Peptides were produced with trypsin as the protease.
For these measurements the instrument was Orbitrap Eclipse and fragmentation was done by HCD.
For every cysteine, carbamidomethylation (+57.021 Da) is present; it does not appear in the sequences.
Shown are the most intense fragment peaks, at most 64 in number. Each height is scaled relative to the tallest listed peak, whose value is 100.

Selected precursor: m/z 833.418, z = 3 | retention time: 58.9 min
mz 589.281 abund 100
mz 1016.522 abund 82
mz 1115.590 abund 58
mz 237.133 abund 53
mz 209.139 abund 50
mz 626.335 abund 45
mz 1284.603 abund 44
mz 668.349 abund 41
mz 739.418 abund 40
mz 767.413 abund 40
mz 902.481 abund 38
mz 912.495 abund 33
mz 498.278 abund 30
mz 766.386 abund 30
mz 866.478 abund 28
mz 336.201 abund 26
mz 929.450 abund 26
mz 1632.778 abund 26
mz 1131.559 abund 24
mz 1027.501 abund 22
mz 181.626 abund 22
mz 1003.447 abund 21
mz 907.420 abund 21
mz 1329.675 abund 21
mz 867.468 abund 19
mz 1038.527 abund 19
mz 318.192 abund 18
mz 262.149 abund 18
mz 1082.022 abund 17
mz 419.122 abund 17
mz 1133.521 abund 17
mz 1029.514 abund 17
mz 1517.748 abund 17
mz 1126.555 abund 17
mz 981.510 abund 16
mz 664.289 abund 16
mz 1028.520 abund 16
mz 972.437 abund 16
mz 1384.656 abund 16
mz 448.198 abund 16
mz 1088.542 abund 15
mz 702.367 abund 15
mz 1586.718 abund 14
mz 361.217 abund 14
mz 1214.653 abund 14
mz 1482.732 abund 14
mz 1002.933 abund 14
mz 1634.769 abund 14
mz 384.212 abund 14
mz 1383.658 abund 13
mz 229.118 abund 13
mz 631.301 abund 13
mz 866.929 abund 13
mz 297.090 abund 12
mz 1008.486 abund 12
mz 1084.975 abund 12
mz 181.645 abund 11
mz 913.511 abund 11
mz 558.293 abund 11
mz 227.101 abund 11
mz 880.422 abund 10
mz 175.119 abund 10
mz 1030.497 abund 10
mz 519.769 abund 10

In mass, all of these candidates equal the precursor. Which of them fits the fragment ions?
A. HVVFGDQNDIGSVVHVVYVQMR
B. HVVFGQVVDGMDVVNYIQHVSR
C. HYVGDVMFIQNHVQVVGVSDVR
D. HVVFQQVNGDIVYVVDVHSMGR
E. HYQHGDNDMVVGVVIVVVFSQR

B

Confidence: 0.90
Matched peaks:
m/z 175.119: y1
m/z 209.139: a2
m/z 237.133: b2
m/z 262.149: y2
m/z 318.192: b3-H2O
m/z 336.201: b3
m/z 361.217: y3
m/z 384.212: b7(2+)
m/z 419.122: DGMD internal
m/z 498.278: y4
m/z 519.769: b10(2+)
m/z 558.293: y9(2+)
m/z 626.335: y5
m/z 668.349: b6
m/z 739.418: y6
m/z 767.413: b7
m/z 866.478: b8
m/z 880.422: b16(2+)
m/z 902.481: y7
m/z 981.510: b9
m/z 1008.486: y18(2+)
m/z 1016.522: y8
m/z 1038.527: b10
m/z 1082.022: y19(2+)
m/z 1115.590: y9
m/z 1131.559: y20(2+)
m/z 1214.653: y10
m/z 1284.603: b12
m/z 1329.675: y11
m/z 1383.658: b13
m/z 1384.656: b13 iso1
m/z 1482.732: b14
m/z 1517.748: y13
m/z 1632.778: y14
Apparently also in the isolation window: HDLTLWYVENNSNPLLPEDTK (3+, m/z 833.41): y5 589.281, y6 702.367, b6 766.386, y8 912.495, b7 929.450, b8 1028.520, b13 1586.718